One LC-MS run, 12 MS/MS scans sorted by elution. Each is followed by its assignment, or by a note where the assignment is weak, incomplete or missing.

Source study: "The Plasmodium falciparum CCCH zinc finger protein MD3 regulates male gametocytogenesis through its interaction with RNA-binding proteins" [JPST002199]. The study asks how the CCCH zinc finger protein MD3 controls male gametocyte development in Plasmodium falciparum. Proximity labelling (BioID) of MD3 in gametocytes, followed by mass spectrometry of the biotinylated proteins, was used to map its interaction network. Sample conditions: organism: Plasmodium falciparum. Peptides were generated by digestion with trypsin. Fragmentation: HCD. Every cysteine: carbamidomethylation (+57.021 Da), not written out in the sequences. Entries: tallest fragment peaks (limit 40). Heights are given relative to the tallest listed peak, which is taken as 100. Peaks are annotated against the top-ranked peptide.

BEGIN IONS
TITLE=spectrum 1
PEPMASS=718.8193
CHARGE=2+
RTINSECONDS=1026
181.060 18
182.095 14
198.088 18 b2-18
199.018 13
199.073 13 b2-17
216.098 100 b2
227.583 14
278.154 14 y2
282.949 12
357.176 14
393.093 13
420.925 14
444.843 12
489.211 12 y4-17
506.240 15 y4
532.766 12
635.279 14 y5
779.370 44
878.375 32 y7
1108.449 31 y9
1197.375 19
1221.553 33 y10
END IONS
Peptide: SQLTENEENNMK (confidence 0.99)
Explained intensity: 58%
Residues the ladder does not order: S1-Q2, T4-E5, N6-E7, M11-K12

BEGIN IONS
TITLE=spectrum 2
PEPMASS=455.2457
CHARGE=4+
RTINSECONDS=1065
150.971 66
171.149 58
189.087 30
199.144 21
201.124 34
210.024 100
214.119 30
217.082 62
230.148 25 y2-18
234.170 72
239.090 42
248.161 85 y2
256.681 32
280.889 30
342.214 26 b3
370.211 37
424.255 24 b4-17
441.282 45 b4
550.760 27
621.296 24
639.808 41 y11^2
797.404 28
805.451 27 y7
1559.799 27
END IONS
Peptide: VKNVVSEEQSINKDTK (confidence 0.90)
Explained intensity: 28%
Residues the ladder does not order: V1-N3, S6-Q9, S10-D14, T15-K16

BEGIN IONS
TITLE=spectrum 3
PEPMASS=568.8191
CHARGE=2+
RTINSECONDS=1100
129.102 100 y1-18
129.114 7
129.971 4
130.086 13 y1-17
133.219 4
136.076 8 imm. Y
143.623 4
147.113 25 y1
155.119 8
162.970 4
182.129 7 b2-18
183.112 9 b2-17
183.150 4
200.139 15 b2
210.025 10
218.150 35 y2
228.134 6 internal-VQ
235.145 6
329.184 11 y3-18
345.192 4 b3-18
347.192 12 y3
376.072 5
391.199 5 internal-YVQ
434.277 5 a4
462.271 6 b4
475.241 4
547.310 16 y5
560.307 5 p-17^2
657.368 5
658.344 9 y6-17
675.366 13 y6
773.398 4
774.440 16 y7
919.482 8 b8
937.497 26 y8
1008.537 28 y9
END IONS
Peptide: KAYVQSIEAK (confidence 0.99)
Explained intensity: 85%
Residues the ladder does not order: S6-I7

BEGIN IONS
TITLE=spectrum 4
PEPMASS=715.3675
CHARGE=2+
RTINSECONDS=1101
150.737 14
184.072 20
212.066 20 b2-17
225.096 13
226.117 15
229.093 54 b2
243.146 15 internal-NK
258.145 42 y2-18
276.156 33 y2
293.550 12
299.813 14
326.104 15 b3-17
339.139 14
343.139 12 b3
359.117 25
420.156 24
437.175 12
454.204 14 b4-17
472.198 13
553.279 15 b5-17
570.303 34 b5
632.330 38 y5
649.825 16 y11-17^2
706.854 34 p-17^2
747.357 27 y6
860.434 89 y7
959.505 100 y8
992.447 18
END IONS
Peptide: NNNKVIDNEIEK (confidence 0.99)
Explained intensity: 74%
Residues the ladder does not order: N8-I10, E11-K12

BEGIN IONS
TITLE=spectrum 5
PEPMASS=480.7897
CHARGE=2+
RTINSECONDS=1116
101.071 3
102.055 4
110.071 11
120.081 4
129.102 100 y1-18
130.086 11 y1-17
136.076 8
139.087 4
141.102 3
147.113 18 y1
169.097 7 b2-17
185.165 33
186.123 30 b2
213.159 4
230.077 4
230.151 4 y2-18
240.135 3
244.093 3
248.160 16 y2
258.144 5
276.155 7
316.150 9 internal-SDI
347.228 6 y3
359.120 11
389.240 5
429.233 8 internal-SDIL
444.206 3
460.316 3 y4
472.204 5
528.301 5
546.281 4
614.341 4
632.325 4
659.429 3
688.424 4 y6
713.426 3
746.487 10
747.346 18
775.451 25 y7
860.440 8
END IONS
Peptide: GKSDILVTK (confidence 0.99)
Explained intensity: 57%
Residues the ladder does not order: G1-K2, D4-I5

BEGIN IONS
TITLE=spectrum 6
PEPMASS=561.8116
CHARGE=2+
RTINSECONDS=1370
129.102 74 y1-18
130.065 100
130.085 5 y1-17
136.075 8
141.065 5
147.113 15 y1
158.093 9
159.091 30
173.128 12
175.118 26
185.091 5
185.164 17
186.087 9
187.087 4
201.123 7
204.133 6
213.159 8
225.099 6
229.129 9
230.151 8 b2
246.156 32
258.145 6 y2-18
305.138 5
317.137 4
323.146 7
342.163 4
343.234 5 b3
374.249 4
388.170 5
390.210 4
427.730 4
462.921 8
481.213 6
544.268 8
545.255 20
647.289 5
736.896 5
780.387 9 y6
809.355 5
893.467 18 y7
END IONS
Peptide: KTIFDKNEK (confidence 0.55) or TKLGDYANLK (confidence 0.25)

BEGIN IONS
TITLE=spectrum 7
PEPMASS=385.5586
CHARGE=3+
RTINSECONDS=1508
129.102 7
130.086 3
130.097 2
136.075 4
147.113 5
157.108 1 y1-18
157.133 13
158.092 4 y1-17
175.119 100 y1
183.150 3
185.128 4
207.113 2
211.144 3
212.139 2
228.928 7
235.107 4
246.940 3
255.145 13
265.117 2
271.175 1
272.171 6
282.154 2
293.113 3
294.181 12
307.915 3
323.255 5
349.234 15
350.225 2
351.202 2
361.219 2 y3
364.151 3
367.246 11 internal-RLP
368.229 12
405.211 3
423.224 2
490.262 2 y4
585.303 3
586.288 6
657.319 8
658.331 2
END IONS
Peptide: NIRLPAEVSR (confidence 0.85)
Explained intensity: 42%
Residues the ladder does not order: N1-A6, V8-S9

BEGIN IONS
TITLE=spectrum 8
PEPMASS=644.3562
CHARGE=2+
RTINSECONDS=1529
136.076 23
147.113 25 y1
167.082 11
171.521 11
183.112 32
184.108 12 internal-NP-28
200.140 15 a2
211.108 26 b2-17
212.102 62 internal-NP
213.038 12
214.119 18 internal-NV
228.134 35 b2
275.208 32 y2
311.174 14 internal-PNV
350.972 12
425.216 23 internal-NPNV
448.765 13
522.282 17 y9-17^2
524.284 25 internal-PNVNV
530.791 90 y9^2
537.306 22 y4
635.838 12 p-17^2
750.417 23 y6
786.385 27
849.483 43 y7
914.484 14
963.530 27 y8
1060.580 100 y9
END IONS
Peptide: INPNVNVFDKK (confidence 0.99)
Explained intensity: 80%
Residues the ladder does not order: I1-N2, N6-V7, F8-D9

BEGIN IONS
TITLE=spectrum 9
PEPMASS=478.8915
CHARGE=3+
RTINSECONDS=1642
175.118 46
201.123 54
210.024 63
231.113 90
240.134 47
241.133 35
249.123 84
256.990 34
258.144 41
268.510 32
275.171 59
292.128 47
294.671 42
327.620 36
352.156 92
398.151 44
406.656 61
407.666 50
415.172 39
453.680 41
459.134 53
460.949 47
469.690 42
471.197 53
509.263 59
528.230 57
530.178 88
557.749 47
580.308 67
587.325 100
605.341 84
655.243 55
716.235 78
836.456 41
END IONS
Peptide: no peptide assigned

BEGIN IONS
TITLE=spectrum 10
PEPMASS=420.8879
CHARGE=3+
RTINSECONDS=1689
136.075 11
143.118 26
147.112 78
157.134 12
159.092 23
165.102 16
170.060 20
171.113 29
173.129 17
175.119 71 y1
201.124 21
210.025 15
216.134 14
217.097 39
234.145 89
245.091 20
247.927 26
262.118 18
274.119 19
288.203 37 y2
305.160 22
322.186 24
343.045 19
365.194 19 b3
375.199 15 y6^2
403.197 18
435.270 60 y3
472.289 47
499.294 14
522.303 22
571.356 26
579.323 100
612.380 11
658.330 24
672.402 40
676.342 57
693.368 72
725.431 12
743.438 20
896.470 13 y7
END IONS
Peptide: LNHFANEFIR (confidence 0.75)
Apparently also in the isolation window: VATVSLPR, 2+, precursor 421.76. Ions: b2 171.113, y4 472.289, y5 571.356, y6 672.402, y7 743.438

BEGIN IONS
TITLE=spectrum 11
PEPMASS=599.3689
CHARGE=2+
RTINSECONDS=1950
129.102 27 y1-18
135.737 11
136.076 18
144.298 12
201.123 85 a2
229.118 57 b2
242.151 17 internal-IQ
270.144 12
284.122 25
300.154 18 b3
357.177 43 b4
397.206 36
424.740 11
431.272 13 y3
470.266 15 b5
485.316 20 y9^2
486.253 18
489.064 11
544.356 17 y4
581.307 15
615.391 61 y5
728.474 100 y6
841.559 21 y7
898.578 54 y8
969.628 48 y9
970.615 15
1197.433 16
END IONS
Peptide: DLAGIIAIQRK (confidence 0.99)
Explained intensity: 75%
Residues the ladder does not order: D1-L2, Q9-K11

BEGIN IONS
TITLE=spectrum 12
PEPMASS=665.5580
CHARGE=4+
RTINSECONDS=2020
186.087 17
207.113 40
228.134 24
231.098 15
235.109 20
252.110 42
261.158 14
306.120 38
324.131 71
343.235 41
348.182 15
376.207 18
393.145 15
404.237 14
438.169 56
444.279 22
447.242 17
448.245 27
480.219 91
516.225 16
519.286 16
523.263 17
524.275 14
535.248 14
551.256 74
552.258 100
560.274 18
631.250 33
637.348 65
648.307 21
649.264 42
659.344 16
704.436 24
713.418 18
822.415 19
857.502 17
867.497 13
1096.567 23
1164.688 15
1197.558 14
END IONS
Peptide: none found